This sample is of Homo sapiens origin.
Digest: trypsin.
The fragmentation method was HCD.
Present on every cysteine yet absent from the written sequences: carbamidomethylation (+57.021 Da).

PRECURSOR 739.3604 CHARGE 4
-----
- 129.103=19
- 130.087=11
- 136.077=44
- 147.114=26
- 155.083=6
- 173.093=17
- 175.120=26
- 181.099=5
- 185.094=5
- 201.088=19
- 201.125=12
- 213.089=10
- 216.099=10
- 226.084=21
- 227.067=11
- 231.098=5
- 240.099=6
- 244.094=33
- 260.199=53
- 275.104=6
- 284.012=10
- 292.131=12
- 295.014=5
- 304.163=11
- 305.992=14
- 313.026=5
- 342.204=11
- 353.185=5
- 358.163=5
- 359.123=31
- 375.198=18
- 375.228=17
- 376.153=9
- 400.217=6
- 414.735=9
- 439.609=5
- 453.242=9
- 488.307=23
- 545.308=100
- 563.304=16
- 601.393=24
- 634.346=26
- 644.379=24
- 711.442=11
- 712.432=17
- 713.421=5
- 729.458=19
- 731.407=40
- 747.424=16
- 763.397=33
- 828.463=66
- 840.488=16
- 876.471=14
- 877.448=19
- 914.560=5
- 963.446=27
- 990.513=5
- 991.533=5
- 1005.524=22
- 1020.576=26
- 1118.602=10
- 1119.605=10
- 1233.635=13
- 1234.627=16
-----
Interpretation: AAEM(ox)LSQLDLFSRNEDLEEIASTDLK
Match probability: 90%
Modified residues: oxidation on M4 | Mass error: -3.4 ppm | Intensity explained: 36% | Bond coverage: 11 of 25 | Protein match: Immunoglobulin-binding protein 1 (IGBP1, P78318) | Protein positions: 52-77 | Organism: Homo sapiens
Peak labels: y1-H2O = 129.103, y1-NH3 = 130.087, y1 = 147.114, y2 = 260.199, internal-LDL = 342.204, internal-EDL = 358.163, internal-NED = 359.123, y3 = 375.228, y5-H2O = 545.308, y5 = 563.304, y6 = 634.346, y7 = 747.424, y8 = 876.471, y17++ = 990.513, y9 = 1005.524, y10 = 1118.602, y10 isotope = 1119.605, y11 = 1233.635